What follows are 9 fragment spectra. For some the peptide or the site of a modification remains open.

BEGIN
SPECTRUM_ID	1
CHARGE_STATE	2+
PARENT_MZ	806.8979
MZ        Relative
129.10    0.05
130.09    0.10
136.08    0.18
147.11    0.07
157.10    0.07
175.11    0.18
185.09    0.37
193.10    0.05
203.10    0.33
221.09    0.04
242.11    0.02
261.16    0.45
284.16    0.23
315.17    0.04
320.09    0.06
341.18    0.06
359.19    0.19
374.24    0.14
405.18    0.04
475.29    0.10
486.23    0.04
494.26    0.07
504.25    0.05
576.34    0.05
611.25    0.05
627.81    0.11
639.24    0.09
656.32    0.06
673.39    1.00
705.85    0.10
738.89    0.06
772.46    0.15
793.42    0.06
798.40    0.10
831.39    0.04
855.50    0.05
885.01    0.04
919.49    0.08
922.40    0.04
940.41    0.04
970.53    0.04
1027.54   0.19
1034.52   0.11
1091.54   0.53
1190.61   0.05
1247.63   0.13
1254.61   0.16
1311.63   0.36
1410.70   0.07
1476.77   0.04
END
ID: TTVGYGDM(ox)VPTTIGGK [99%]
Mods: oxidation on M8; Mass error: -0.1 ppm; Taxon: Mus musculus; Measured neutral mass: 1611.781 Da; Order not fixed by the main ion series: none
Interpreted peaks:
y1 147.11
y3 261.16
y4 374.24
y5 475.29
y6 576.34
y7 673.39
y8 772.46
y9 919.49
y10 1034.52
y11 1091.54
y12 1254.61
y12++ 627.81
y13 1311.63
y13++ 656.32
y14 1410.70
y14++ 705.85
b2 203.10
b4 359.19
b9 940.41
y1-H2O 129.10
y1-NH3 130.09
y9-CH4SO 855.50
y10-CH4SO 970.53
y11-CH4SO 1027.54
y12-CH4SO 1190.61
y13-CH4SO 1247.63
b2-H2O 185.09
b3-H2O 284.16
b4-H2O 341.18
b5-H2O 504.25
b9-H2O 922.40
a2 175.11
internal-VG 157.10
internal-GY-CO 193.10
internal-GY 221.09
internal-GDM(ox) 320.09
immonium Y 136.08

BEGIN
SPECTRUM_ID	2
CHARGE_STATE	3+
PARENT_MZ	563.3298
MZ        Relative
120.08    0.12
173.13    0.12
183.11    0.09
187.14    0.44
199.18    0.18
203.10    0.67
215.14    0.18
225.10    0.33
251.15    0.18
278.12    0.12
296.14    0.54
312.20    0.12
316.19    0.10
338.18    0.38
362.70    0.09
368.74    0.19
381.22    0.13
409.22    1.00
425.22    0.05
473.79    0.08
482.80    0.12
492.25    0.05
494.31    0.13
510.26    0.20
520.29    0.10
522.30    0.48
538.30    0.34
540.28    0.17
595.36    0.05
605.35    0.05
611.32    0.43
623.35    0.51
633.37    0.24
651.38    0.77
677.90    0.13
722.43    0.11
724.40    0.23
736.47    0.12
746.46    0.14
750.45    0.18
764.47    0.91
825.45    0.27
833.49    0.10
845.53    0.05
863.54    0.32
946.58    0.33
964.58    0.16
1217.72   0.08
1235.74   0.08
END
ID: LLSHSLLVTLASHLPS [99%]
Mods: none; Mass error: +0.4 ppm; Taxon: Bos taurus; Measured neutral mass: 1686.968 Da; Order not fixed by the main ion series: L1-S5, P15-S16
Interpreted peaks:
y2 203.10
y3 316.19
y5 540.28
y6 611.32
y7 724.40
y7++ 362.70
y8 825.45
b5 538.30
b6 651.38
b7 764.47
b8 863.54
b9 964.58
b9++ 482.80
b12 1235.74
b5-H2O 520.29
b6-H2O 633.37
b7-H2O 746.46
b8-H2O 845.53
b9-H2O 946.58
b9-H2O++ 473.79
b12-H2O 1217.72
b13-H2O++ 677.90
a2 199.18
a7 736.47
internal-TL-CO 187.14
internal-TL 215.14
internal-SH 225.10
internal-HL 251.15
internal-ASH-H2O 278.12
internal-ASH 296.14
internal-LSH 338.18
internal-LASH 409.22
internal-LSHS 425.22

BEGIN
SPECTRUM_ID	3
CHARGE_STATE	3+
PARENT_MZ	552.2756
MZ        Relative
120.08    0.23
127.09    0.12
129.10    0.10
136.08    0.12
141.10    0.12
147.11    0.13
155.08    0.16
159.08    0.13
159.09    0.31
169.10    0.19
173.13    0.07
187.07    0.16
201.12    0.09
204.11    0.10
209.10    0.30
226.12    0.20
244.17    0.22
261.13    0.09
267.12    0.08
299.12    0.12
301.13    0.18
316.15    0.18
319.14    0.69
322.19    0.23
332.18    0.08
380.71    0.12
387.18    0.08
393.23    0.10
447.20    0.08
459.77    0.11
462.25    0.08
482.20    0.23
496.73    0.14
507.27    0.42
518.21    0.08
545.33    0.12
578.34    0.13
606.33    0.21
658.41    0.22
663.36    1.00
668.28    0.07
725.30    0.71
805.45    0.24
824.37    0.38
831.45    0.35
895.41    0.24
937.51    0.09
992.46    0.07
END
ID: AHLAGGVGPAVGWYHY [99%]
Mods: none; Mass error: -0.1 ppm; Taxon: Mus musculus; Measured neutral mass: 1653.805 Da; Order not fixed by the main ion series: A1-H2, H15-Y16
Interpreted peaks:
y2 319.14
y3 482.20
y4 668.28
y5 725.30
y6 824.37
y7 895.41
y8 992.46
y8++ 496.73
b2 209.10
b3 322.19
b4 393.23
b6 507.27
b7 606.33
b8 663.36
b8++ 332.18
b9++ 380.71
b10 831.45
y2-H2O 301.13
a7 578.34
internal-GP-CO 127.09
internal-PA-CO 141.10
internal-GP 155.08
internal-PA 169.10
internal-GPA 226.12
immonium Y 136.08
immonium W 159.09

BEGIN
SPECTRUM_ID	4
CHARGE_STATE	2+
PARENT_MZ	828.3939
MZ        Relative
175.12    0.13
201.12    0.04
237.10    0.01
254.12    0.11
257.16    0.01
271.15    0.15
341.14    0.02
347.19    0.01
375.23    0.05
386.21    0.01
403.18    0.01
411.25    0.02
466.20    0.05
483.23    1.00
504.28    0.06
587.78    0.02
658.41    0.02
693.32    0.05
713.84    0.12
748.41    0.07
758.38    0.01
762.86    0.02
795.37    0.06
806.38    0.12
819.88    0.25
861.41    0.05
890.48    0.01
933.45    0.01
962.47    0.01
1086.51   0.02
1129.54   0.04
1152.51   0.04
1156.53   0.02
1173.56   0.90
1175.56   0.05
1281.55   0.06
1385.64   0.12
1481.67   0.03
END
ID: NRPDPNTPMEETVR [99%]
Mods: none; Mass error: -0.0 ppm; Taxon: Mus musculus; Measured neutral mass: 1654.773 Da; Order not fixed by the main ion series: N1-R2, P3-D4, P5-N6, P8-E10, T12-V13
Interpreted peaks:
y1 175.12
y3 375.23
y4 504.28
y7 861.41
y8 962.47
y10 1173.56
y12 1385.64
y12++ 693.32
b2 271.15
b4 483.23
b7 795.37
b10 1152.51
b11 1281.55
b13 1481.67
y2-NH3 257.16
y10-NH3 1156.53
y13-NH3++ 762.86
b2-NH3 254.12
b4-NH3 466.20
prec-NH3++ 819.88
internal-TV 201.12

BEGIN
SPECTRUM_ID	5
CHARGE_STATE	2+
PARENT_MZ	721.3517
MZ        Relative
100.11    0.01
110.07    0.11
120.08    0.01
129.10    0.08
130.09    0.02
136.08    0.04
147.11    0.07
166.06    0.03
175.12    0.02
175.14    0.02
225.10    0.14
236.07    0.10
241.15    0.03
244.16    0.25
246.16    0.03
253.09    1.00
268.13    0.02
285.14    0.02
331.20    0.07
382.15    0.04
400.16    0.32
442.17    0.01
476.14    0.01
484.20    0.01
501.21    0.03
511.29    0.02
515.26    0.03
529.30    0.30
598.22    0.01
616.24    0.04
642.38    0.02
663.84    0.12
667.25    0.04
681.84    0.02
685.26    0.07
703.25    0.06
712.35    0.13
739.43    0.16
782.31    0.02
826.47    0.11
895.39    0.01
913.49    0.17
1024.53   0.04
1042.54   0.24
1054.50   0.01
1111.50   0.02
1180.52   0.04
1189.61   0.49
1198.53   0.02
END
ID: N(deam)HFESSPLPTSPK [99%]
Mods: deamidation on N1; Mass error: +0.2 ppm; Taxon: Mus musculus; Measured neutral mass: 1440.689 Da; Order not fixed by the main ion series: P9-T10
Interpreted peaks:
y1 147.11
y2 244.16
y3 331.20
y5 529.30
y6 642.38
y7 739.43
y8 826.47
y9 913.49
y10 1042.54
y11 1189.61
y12++ 663.84
b2 253.09
b3 400.16
b5 616.24
b10 1111.50
b11 1198.53
y1-H2O 129.10
y1-NH3 130.09
y5-H2O 511.29
y10-H2O 1024.53
b2-NH3 236.07
b3-H2O 382.15
b5-H2O 598.22
b6-H2O 685.26
b7-H2O 782.31
b8-H2O 895.39
b11-H2O 1180.52
a2 225.10
prec-H2O++ 712.35
internal-HF 285.14
internal-HFES 501.21
immonium H 110.07
immonium F 120.08

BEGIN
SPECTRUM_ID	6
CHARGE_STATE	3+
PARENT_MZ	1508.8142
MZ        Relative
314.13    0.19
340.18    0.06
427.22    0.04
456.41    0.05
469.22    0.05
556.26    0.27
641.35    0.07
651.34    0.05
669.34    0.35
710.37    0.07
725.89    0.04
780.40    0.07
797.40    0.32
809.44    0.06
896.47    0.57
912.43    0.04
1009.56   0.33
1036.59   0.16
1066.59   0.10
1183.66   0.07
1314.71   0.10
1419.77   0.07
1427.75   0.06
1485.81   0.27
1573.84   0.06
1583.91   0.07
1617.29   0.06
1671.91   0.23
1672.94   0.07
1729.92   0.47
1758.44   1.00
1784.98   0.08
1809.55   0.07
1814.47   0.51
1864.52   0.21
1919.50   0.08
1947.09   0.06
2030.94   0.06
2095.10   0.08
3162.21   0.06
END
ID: SPELELQVLGPQSSAPVWFHILFYLSVGIMFSLN(deam)TVLYVK selected as M+1 [40%]; or SPELELQVLGPQSSAPVWFHILFYLSVGIMFSLNTVLYVK selected as M+2 [40%]; or SPELELQVLGPQ(deam)SSAPVWFHILFYLSVGIMFSLNTVLYVK selected as M+1 [5%]
Taxon: Mus musculus; Measured neutral mass: 4523.421 Da (M+1 peak)
Interpreted peaks, taking the likeliest candidate:
y13 1485.81
y15 1671.91
y16 1784.98
y18 2095.10
y32++ 1814.47
b3 314.13
b4 427.22
b5 556.26
b6 669.34
b7 797.40
b8 896.47
b9 1009.56
b10 1066.59
y34-NH3++ 1919.50
b6-H2O 651.34

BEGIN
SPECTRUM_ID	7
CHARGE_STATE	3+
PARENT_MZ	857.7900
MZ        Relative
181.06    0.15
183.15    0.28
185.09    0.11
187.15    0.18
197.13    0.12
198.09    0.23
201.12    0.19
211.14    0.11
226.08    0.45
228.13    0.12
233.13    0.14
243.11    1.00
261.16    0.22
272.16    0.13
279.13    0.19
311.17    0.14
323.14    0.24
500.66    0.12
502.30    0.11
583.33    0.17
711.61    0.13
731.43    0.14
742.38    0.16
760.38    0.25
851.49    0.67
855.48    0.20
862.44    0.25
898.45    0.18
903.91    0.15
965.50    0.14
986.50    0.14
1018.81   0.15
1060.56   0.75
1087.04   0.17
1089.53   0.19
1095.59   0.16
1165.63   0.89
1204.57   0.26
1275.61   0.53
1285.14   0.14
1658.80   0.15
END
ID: QNPLPILHGAAALADDLTEELQNK [90%]
Mods: none; Mass error: +5.5 ppm; Taxon: Mus musculus; Measured neutral mass: 2570.348 Da; Order not fixed by the main ion series: Q1-N2, P3-L7, G9-L13, D16-T18, L21-Q22, N23-K24
Interpreted peaks:
y2 261.16
y4 502.30
y6 760.38
y9 1089.53
y10 1204.57
y11 1275.61
y16 1658.80
y17++ 898.45
b2 243.11
y6-H2O 742.38
b2-NH3 226.08
b3-NH3 323.14
b11-NH3 1095.59
b12-H2O 1165.63
b12-H2O++ 583.33
internal-PL-CO 183.15
internal-PL 211.14

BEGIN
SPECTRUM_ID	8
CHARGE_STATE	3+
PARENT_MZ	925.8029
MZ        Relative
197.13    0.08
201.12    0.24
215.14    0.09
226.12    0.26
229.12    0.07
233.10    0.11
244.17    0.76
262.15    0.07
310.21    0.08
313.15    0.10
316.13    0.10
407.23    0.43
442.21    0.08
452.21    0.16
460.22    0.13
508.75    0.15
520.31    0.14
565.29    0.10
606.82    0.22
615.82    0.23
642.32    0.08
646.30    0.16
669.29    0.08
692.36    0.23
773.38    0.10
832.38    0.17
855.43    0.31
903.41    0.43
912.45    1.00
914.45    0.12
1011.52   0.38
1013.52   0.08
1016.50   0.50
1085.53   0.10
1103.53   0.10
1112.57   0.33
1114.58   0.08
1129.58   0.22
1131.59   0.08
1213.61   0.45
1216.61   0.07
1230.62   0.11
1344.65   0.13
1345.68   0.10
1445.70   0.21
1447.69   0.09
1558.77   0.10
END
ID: SIPQSFWWAIITMTTVGYGDIYPK selected as M+1 [99%]
Mods: none; Taxon: Mus musculus; Measured neutral mass: 2774.387 Da (M+1 peak); Order not fixed by the main ion series: S1-I2, P3-A9, G19-D20, P23-K24
Interpreted peaks:
y2 244.17
y3 407.23
y4 520.31
y6 692.36
y7 855.43
y8 912.45
y9 1011.52
y10 1112.57
y11 1213.61
y12 1344.65
y13 1445.70
y14 1558.77
b2 201.12
b9 1103.53
b10 1216.61
b6-H2O 642.32
b9-H2O 1085.53
internal-IT-H2O 197.13
internal-IT 215.14
internal-PQ 226.12
internal-DI 229.12
internal-TM 233.10
internal-PQS 313.15
internal-PQSF 460.22
internal-PQSFW 646.30
internal-PQSFWW 832.38

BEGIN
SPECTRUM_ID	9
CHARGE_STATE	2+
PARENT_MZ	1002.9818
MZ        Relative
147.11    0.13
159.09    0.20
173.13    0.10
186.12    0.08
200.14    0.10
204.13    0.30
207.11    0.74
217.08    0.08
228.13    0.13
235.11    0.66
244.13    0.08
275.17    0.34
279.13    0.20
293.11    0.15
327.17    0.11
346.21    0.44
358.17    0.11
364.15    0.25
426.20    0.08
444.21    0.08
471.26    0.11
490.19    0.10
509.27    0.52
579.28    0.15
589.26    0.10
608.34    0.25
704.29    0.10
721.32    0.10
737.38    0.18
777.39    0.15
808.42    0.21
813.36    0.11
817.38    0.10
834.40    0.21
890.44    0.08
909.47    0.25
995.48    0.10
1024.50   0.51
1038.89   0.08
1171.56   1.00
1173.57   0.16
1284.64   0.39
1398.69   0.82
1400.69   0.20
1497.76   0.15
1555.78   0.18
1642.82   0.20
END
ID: AYESGVNLFDTAEVYAAGK [99%]
Mods: none; Mass error: +0.7 ppm; Taxon: Mus musculus; Measured neutral mass: 2003.949 Da; Order not fixed by the main ion series: A1-Y2, S4-G5
Interpreted peaks:
y1 147.11
y2 204.13
y3 275.17
y4 346.21
y5 509.27
y6 608.34
y7 737.38
y8 808.42
y9 909.47
y10 1024.50
y11 1171.56
y12 1284.64
y13 1398.69
y14 1497.76
b2 235.11
b3 364.15
b7 721.32
b8 834.40
y2-H2O 186.12
b5-H2O 490.19
b6-H2O 589.26
b7-NH3 704.29
b8-NH3 817.38
a2 207.11
internal-NL-CO 200.14
internal-ES 217.08
internal-NL 228.13
internal-SGV 244.13
internal-YE 293.11
internal-SGVN 358.17

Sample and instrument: Material from Mus musculus was analysed. Peptides were produced with trypsin as the protease. Acquisition instrument: Q Exactive.